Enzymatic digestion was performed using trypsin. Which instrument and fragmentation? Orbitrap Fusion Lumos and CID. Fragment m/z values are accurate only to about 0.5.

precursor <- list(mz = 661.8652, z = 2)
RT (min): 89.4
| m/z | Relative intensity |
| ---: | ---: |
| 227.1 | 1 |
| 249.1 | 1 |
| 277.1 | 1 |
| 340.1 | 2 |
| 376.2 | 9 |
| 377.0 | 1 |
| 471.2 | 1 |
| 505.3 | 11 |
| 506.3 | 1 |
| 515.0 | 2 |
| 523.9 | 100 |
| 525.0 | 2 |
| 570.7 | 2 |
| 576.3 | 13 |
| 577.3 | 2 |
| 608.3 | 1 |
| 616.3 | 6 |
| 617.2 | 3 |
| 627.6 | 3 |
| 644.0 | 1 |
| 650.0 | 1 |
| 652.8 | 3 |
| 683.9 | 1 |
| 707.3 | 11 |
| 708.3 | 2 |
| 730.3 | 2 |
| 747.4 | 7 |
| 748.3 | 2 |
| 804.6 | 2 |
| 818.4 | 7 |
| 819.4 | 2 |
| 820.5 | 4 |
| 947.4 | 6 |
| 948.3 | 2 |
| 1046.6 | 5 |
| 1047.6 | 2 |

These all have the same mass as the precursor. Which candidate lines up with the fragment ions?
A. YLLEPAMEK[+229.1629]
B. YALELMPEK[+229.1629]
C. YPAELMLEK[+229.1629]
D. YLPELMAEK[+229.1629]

Result: D, YLPELMAEK[+229.1629]. Matched b and y ions per candidate: 10 for A, 4 for B, 4 for C and 12 for D.

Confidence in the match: 99%
Fragment matches: y1 = 376.2, y2 = 505.3, y2 isotope = 506.3, y7-H2O++ = 515.0, y7++ = 523.9, y3 = 576.3, y3 isotope = 577.3, b5 = 616.3, b5 isotope = 617.2, p-H2O++ = 652.8, y4 = 707.3, y4 isotope = 708.3, b6 = 747.4, b6 isotope = 748.3, b7 = 818.4, b7 isotope = 819.4, y5 = 820.5, b8 = 947.4, b8 isotope = 948.3, y7 = 1046.6, y7 isotope = 1047.6